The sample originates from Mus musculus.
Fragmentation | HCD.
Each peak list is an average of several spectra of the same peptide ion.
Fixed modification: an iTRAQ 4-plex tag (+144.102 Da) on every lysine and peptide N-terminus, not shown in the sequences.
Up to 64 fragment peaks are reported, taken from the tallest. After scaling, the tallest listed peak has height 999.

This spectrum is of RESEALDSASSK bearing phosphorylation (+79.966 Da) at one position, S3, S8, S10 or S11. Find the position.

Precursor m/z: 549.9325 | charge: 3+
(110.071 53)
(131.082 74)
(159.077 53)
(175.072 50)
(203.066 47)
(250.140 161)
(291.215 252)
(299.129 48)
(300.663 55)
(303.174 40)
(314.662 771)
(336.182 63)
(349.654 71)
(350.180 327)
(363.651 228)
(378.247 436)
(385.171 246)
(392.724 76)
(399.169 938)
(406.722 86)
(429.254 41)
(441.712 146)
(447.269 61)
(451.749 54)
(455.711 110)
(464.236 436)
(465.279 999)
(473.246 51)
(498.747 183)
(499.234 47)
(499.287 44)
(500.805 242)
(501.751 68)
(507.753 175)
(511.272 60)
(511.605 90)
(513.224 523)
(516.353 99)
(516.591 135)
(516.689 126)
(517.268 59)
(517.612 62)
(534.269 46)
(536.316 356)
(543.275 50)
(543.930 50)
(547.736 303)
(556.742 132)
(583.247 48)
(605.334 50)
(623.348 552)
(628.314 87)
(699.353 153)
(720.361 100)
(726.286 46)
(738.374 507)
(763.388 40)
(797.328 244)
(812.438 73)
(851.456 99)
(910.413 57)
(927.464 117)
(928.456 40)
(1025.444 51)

For b5²⁺ at 399.169, b7²⁺ at 513.224 and y5 at 623.348, S3 gives a match and placement on S8 gives none. Compatible with b5²⁺ at 399.169, y3 at 465.279 and y5 at 623.348: S3. Not compatible: S10. Judged by b5²⁺ at 399.169, y3 at 465.279 and y5 at 623.348, the fit is to S3 and not to S11. The modification is placed on S3, which gives RES(ph)EALDSASSK.

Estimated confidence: near certain, 99%
Identified fragments:
y1 291.215
y2 378.247
y3 465.279
y4 536.316
y5 623.348
y6 738.374
y7 851.456
b3²⁺ 299.129
b4 726.286
b4²⁺ 363.651
b5 797.328
b5²⁺ 399.169
b6 910.413
b6²⁺ 455.711
b7 1025.444
b7²⁺ 513.224
b8²⁺ 556.742
y3-H2O 447.269
y5-H2O 605.334
y5-H2O²⁺ 303.174
y6-H2O 720.361
b3-H3PO4²⁺ 250.140
b4-H3PO4 628.314
b4-H3PO4²⁺ 314.662
b5-H3PO4 699.353
b5-H3PO4²⁺ 350.180
b6-H3PO4 812.438
b6-H3PO4²⁺ 406.722
b7-H3PO4 927.464
b7-H3PO4²⁺ 464.236
b8-H3PO4²⁺ 507.753
b8-H2O²⁺ 547.736
b9-H3PO4²⁺ 543.275
p-H3PO4³⁺ 517.268
p-H2O³⁺ 543.930
int SA-CO 131.082
int SA 159.077
int SS 175.072
int DS 203.066
p-H3PO4³⁺ isotope 517.612
b7-H3PO4 isotope 928.456